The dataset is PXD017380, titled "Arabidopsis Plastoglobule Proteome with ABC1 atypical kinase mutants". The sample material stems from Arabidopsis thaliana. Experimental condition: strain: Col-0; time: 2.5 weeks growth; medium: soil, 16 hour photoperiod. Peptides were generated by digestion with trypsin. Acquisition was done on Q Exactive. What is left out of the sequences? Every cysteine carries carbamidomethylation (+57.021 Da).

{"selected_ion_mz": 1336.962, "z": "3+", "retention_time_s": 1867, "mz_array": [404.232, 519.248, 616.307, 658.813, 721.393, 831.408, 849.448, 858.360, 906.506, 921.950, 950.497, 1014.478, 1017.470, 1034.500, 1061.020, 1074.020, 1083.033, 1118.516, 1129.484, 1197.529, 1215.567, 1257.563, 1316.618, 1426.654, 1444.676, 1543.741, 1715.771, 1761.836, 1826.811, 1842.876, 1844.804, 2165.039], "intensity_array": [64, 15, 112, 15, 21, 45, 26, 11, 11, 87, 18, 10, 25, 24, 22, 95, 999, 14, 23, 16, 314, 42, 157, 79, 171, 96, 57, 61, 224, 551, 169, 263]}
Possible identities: {"ALSPAESQTEDQTQTQEPPQPTTVQTPTGESQPN(deam)GTAR": "90%"}
Modified residues: deamidation on N34; Chemical formula: C164H262N48O69; Theoretical neutral mass: 4007.8468 Da; Matched intensity: 96%; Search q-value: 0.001; Source protein: Sec-independent protein translocase protein TATB, chloroplastic (TATB, Q9XH75); Residues: 212-249; Taxon: Arabidopsis thaliana; Observed mass: 4007.864 Da
Interpreted peaks:
| m/z | ion |
|---|---|
| 404.23 | y4 |
| 519.25 | y5 |
| 616.31 | y6 |
| 658.81 | y13^2+ |
| 831.41 | y8 |
| 921.95 | y18^2+ |
| 1014.48 | b10 |
| 1017.47 | y10 |
| 1034.50 | y20^2+ |
| 1074.02 | y21-H2O^2+ |
| 1083.03 | y21^2+ |
| 1118.52 | y11 |
| 1129.48 | b11 |
| 1197.53 | y12-H2O |
| 1215.57 | y12 |
| 1257.56 | b12 |
| 1316.62 | y13 |
| 1426.65 | y14-H2O |
| 1444.68 | y14 |
| 1543.74 | y15 |
| 1715.77 | b16 |
| 1826.81 | b17-H2O |
| 1842.88 | y18 |
| 1844.80 | b17 |
| 2165.04 | y21 |